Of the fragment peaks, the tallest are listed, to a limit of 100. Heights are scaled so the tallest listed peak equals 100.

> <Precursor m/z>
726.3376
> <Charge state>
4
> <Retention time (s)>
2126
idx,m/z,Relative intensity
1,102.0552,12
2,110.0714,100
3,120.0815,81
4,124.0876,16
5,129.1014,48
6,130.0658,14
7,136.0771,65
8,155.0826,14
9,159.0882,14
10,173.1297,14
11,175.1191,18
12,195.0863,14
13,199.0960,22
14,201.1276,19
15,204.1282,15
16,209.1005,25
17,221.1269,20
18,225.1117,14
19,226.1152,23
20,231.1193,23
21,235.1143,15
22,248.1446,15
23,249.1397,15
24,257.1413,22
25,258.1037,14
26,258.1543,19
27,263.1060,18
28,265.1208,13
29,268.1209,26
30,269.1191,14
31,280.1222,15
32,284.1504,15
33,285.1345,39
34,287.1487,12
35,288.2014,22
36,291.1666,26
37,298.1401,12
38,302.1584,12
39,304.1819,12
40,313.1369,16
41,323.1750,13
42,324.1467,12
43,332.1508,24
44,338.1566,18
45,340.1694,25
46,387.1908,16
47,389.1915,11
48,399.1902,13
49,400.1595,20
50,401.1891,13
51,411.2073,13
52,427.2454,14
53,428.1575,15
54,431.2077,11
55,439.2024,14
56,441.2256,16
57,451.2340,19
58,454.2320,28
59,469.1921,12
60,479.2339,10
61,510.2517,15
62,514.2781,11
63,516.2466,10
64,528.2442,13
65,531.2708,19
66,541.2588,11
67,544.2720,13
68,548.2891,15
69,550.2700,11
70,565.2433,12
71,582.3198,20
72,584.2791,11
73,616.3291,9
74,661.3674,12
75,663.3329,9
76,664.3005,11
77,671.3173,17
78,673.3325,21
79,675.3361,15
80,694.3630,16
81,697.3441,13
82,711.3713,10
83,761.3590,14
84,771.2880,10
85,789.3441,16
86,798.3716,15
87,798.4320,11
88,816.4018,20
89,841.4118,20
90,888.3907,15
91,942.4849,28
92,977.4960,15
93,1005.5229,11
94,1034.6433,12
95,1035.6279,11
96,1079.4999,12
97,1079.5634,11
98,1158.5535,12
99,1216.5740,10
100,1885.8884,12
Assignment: KHFDC[+57.0215]TVEGSIFHWC[+57.0215]SLTDKYSGK (prob. 90%)
Modified residues: carbamidomethylation on C5 and carbamidomethylation on C15
Theoretical neutral mass: 2901.3214 Da
Precursor error: -0.0 ppm
Bonds covered: 8 of 23
Protein's organism: Oryctolagus cuniculus
Stretches of unproven order: K1-T6, G9-W14, C15-T18, S22-K24
Peaks accounted for: 102.0552: imm. E | 110.0714: imm. H | 120.0815: imm. F | 129.1014: y1-H2O | 136.0771: imm. Y | 291.1666: y3 | 340.1694: y6-H2O++ | 400.1595: int(HFD) | 454.2320: y4 | 510.2517: b4-H2O | 582.3198: y5 | 664.3005: y11-NH3++ | 697.3441: y6 | 789.3441: b6 | 888.3907: b7 | 1158.5535: y10 | 1885.8884: y16

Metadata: In terms of species, the sample is from Oryctolagus cuniculus cuniculus. Conditions of this sample: strain: paternal line R; material: spermatozoa. The proteins had been digested by trypsin. Spectra were acquired on TripleTOF 5600.